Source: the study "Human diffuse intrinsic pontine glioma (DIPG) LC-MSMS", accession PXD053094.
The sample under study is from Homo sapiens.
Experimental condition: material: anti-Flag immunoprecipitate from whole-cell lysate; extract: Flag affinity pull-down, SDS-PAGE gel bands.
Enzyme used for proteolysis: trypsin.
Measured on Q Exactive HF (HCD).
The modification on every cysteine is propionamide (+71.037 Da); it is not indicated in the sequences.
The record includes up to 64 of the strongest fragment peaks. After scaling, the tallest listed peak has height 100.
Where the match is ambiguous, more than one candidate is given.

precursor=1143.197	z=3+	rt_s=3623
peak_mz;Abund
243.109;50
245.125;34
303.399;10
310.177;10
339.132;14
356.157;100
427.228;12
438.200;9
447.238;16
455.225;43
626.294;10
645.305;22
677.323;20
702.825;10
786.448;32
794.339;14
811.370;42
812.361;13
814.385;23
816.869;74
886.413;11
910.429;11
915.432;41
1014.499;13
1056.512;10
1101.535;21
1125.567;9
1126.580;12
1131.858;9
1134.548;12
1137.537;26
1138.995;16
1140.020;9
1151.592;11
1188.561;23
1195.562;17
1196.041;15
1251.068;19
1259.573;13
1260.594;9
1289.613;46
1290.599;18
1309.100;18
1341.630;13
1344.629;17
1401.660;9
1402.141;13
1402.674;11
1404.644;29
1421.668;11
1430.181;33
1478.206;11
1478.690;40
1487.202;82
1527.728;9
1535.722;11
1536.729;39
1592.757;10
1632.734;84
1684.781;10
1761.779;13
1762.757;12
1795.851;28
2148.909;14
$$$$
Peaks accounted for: y2 +YK 310.177, y3 +H 447.238, y5 +TE 677.323, y6 +H 814.385, y7 +T 915.432, y8 +V 1014.499, y9 +S 1101.535, y10 +S 1188.561, y11 +T 1289.613, y11(2+) 645.305, y12 +D 1404.644, y12(2+) 702.825, y14 +PM 1632.734, y14(2+) 816.869, y15 +E 1761.779, y18 +EEE 2148.909, y19(2+) +K 1138.995, y20(2+) +L 1195.562, y21(2+) +Q 1259.573, y22(2+) +V 1309.100, y23(2+) +A 1344.629, y24(2+) +N 1401.660, y25(2+) +G 1430.181, y26(2+) +N 1487.202, y27(2+) +V 1536.729, b3 +(ac)-ANQ 356.157, b4 +V 455.225, b6 +NG 626.294, b8 +NA 811.370, b9 +V 910.429, b11 +QL 1151.592, b16 1795.851, y21-17(2+) 1251.068, y25-17(2+) 1421.668, y26-17(2+) 1478.690, y27-18(2+) 1527.728, b3-17 339.132, b4-17 438.200, b8-17 794.339, b11-17 1134.548, a4 427.228, precursor-17(3+) 1137.537, NQ internal 243.109
Likeliest peptide: (ac)-ANQVNGNAVQLKEEEEPMDTSSVTHTEHYK, very strong, 99%
PTMs: acetylation on the N-terminus
Molecular formula: C143H223N41O55S
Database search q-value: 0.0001
Protein match: Heterogeneous nuclear ribonucleoprotein R (HNRNPR, O43390)
Location: 2-31
Precursor neutral mass: 3426.569 Da
Stretches of unproven order: A1-Q3, P17-M18, T26-E27, Y29-K30